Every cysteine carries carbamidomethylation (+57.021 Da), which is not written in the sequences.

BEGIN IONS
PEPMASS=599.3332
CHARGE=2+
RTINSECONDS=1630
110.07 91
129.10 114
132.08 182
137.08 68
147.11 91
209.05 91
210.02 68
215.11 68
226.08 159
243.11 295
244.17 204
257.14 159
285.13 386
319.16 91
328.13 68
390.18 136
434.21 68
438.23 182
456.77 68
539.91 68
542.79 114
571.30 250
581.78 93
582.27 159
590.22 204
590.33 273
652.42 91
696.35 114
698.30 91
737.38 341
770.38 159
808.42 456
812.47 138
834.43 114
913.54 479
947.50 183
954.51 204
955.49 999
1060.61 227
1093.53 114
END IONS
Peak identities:
y1 +K	147.11
y2 +P	244.17
y8	812.47
y9 +T	913.54
y10 +F	1060.61
b2 +HF	285.13
b7	770.38
b9 +LA	954.51
y1-H2O	129.10
a2	257.14
precursor-H2O(2+)	590.33
imm(H)	110.07
Ranked matches:
* HFTAAIELAPK, 99%
Mods: none
Molecular formula: C56H88N14O15
Error: -2.9 ppm
Explained intensity: 34%
Backbone bonds with an ion: 6 of 10
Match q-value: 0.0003
Observed mass: 1196.652 Da
Order not shown by the fragments: A4-E7, L8-A9

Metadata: Sample: Actinidia chinensis. Sample conditions: material: extracellular vesicles from pollen; treatment: germinated pollen; medium: germination medium (10% sucrose, boric acid, calcium nitrate). The sample was digested using trypsin. Which instrument? TripleTOF 6600.